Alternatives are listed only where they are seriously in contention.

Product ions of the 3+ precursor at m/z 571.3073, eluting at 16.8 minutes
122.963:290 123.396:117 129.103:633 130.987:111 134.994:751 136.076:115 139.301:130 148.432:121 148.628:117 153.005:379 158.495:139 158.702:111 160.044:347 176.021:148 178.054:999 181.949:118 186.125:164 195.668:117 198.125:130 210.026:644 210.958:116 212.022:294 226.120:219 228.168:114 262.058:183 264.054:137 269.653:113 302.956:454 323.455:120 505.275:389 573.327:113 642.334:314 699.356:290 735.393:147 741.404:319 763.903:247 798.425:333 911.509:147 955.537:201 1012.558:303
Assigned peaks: 505.275 y4 | 798.425 y6 | 1012.558 y8 | 699.356 y5 | 763.903 y14(2+) | 226.120 b3-NH3 | 186.125 b2 | 911.509 y7 | 735.393 y13(2+)
Leading candidate: GKGADATVTIVH[Carbamidomethyl]TQTR, probability 0.40
Observed mass: 1710.900 Da

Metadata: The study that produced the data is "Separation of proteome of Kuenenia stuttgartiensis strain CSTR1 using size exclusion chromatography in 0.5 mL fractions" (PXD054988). The sample is from Candidatus Kuenenia stuttgartensis. Sample details: run type: fraction series; strain: CSTR1; material: cell extract; extract: size exclusion fraction F18 (0.5 mL); fraction: F18. Digest: trypsin. MS2 spectra: HCD, acquired on Orbitrap Fusion.